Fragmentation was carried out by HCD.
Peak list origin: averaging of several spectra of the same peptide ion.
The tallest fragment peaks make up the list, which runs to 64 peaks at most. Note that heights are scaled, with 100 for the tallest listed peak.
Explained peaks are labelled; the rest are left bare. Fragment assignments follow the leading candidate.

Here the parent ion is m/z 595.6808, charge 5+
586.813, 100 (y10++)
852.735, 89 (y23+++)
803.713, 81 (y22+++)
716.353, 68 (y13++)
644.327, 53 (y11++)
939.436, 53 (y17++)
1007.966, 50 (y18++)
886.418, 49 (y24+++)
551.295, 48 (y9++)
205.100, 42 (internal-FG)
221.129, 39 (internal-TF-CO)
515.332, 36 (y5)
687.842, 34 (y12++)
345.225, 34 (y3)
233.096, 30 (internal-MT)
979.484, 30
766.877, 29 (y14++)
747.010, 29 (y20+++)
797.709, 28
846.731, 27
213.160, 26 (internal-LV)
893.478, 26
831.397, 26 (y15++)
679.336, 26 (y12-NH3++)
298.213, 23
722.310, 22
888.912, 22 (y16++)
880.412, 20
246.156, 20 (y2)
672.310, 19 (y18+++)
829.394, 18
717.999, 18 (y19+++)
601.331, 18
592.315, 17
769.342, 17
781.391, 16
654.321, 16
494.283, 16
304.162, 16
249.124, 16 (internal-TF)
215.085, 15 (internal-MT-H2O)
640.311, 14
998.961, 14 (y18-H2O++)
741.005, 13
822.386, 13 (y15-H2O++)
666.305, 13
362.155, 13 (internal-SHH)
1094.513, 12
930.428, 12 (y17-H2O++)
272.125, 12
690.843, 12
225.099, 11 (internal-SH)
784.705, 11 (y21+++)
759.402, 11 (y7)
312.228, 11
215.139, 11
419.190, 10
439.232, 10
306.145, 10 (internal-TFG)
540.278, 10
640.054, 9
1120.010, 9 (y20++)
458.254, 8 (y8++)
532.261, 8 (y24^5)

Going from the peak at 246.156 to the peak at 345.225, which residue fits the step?
They sit 99.069 apart, and that matches valine (V) (residue mass 99.068).

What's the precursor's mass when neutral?
First m/z − 1.00728, then × 5: 2973.368 Da.

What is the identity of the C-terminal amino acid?
Residue: arginine (R).

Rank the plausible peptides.
SVMTFGISHHTDETGSDAWREDGLVAR
Probability correct: 99%